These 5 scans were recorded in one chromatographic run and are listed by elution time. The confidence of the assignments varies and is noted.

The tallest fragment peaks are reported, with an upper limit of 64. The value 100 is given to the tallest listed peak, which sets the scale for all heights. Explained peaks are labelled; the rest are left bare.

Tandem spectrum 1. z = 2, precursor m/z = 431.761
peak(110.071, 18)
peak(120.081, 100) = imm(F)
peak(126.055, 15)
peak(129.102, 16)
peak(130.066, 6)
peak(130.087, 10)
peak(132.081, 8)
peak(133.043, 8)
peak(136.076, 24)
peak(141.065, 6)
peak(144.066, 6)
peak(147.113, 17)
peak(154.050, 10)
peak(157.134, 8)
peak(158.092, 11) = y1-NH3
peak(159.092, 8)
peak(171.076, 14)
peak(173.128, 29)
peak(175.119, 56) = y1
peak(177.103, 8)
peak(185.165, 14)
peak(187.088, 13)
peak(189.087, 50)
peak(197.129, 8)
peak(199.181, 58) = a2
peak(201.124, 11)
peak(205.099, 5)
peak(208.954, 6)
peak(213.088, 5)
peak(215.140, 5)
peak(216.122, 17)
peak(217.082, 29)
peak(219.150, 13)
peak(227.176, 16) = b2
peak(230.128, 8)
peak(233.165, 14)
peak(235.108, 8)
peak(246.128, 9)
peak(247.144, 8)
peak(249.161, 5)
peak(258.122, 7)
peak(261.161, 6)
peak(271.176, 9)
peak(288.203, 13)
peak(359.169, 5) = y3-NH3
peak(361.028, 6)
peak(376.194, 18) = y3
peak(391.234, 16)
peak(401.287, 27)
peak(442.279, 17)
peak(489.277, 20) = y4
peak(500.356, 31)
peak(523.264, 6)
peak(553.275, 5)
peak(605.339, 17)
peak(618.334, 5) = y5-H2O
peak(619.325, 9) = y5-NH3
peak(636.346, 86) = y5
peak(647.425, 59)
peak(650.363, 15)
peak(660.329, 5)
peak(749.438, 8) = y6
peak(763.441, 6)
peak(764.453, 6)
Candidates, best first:
* LIFLSNR [0.85]

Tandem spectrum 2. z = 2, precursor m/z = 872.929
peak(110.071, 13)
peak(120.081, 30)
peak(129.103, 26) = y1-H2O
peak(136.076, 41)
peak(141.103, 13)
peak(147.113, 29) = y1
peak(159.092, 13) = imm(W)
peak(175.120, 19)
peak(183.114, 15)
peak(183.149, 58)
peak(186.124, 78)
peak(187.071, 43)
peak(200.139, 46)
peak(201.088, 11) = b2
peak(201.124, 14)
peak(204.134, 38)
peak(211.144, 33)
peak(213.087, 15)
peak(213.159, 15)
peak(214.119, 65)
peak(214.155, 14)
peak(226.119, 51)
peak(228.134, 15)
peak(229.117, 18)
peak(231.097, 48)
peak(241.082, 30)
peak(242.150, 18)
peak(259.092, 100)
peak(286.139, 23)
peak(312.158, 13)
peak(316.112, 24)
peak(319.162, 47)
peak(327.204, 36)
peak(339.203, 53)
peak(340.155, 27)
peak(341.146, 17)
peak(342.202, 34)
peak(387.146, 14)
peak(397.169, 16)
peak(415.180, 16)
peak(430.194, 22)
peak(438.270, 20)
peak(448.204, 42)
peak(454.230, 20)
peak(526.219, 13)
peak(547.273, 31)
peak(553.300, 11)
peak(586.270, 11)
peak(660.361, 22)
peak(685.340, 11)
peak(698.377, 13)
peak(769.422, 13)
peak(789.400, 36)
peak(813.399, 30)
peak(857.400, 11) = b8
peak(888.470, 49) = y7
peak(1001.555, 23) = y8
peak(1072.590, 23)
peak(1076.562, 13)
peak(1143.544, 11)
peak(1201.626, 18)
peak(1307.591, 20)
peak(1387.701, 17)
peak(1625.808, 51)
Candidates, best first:
* AEEQGTQLWDPTKNK [0.40]
* EEVGEEAIVELVENGK picked at isotope +1 [0.05]

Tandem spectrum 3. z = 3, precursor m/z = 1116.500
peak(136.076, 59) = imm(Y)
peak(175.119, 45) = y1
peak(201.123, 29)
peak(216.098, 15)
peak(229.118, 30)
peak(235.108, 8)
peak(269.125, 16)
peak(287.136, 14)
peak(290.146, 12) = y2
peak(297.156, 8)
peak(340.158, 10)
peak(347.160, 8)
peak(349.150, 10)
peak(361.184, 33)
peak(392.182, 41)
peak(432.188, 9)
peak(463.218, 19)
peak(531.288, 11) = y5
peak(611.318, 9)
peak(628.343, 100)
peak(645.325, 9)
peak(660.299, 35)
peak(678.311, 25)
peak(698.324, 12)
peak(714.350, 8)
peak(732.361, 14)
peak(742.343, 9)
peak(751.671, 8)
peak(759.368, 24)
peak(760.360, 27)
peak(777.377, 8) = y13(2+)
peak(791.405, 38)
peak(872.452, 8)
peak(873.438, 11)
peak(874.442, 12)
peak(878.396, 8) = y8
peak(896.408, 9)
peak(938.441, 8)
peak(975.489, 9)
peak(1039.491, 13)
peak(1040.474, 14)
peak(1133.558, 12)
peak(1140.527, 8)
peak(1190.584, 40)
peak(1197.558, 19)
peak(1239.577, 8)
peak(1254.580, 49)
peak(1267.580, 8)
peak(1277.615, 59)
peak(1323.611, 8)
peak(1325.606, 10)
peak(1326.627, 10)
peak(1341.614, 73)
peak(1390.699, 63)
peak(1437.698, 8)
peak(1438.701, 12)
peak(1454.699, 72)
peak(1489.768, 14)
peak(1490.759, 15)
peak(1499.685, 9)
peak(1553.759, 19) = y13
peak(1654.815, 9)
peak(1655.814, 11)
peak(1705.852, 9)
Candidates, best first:
* WRPSDDYLVVGC[Carbamidomethyl]SDGSVYVWQMDTGALDR [0.45]
Looks chimeric with: DLYANTVLSGGTTM[Oxidation]YPGIADR [z=2] - b2 229.118, y3 361.184, b3 392.182, b4 463.218, y6 628.343, b6 678.311, y7 791.405, y8 938.441, y9 1039.491, y11 1197.558, y12 1254.580, y13 1341.614, y14 1454.699, y16 1654.815

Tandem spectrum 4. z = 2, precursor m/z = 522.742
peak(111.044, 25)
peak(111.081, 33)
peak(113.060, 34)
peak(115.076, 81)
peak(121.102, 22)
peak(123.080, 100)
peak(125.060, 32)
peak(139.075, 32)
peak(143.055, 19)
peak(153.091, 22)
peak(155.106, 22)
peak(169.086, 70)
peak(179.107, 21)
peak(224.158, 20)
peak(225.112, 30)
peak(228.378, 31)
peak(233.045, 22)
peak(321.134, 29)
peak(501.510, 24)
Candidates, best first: unknown

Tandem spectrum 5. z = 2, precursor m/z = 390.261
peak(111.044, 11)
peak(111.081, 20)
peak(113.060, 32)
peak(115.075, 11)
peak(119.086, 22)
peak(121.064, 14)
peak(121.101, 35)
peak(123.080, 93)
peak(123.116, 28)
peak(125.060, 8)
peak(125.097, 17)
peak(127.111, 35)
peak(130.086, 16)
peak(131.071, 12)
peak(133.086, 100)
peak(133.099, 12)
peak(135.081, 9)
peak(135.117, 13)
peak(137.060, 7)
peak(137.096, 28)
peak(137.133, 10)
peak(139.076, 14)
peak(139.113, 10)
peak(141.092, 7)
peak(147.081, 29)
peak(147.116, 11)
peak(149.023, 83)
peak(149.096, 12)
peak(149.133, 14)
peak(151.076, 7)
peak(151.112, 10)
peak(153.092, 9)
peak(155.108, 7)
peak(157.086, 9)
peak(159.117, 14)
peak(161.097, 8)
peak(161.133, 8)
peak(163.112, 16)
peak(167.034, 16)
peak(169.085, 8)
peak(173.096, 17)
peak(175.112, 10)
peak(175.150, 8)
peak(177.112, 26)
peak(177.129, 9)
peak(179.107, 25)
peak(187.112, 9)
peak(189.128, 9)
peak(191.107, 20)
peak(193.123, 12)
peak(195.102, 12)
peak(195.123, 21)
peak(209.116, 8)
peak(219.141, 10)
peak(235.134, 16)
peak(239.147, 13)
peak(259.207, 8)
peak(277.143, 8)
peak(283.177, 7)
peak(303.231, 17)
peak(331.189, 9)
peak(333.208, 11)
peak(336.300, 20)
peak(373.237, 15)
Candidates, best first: none found

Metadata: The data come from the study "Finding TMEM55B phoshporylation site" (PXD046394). The sample was taken from Homo sapiens. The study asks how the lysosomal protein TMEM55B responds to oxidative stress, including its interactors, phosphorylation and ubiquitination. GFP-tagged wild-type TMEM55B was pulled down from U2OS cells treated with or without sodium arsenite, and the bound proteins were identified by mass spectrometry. GFP-Trap immunoprecipitation from U2OS lysates, SDS-PAGE, and excision of gel bands. Proteins were reduced with TCEP, alkylated with chloroacetamide and digested with chymotrypsin. Analysed by nanoLC on an Orbitrap Fusion Lumos; phosphosites scored with Mascot/ptmRS. Experimental condition: strain: U2OS; material: cells; genotype: TMEM55B wild type-GFP expression (adenovirus); treatment: sodium arsenite; dose: 300 µM; time: 2 h; extract: GFP pull-down, gel band, chymotrypsin digest. Instrument used: Orbitrap Fusion Lumos. Fragmentation used: HCD.